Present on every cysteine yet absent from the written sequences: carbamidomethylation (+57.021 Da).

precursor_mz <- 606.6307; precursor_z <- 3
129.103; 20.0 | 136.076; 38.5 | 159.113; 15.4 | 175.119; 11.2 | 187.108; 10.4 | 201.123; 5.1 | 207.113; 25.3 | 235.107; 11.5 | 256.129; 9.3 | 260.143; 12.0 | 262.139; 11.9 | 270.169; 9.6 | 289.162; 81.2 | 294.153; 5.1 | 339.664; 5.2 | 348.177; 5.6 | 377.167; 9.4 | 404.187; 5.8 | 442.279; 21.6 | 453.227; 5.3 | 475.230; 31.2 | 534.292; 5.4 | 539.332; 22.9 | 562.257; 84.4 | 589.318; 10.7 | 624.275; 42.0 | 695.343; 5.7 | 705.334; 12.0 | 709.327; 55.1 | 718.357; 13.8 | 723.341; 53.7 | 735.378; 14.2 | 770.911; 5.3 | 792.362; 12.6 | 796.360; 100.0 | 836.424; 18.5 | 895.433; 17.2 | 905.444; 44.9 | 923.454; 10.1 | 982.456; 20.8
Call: VGHTNDVLSVSFSADNR, 99%
Modifications: none
Formula: C76H120N24O28
Matched intensity: 77%
Cleavages seen: 12 of 16
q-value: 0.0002
Observed mass: 1816.870 Da
Marked peaks: [(129.103, "a2"), (159.113, "internal SV-CO"), (175.119, "y1"), (187.108, "internal SV"), (201.123, "internal LS"), (207.113, "internal SF-CO"), (235.107, "internal SF"), (289.162, "y2"), (294.153, "b3"), (404.187, "y3"), (453.227, "b9-H2O^2"), (475.230, "y4"), (562.257, "y5"), (624.275, "b6"), (695.343, "a7"), (705.334, "b7-H2O"), (709.327, "y6"), (723.341, "b7"), (796.360, "y7"), (836.424, "b8"), (895.433, "y8"), (905.444, "b9-H2O"), (923.454, "b9"), (982.456, "y9")]

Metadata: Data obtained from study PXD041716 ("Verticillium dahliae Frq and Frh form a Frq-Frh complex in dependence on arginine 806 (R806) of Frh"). Organism: Verticillium dahliae JR2. Experimental condition: strain: JR2; material: mycelium; medium: simulated xylem medium; time: 2 days; extract: GFP pull-down eluate. Digested with trypsin. Which instrument? Q Exactive HF. Processing: isotope clusters collapsed and converted to charge 1; other peaks left as measured.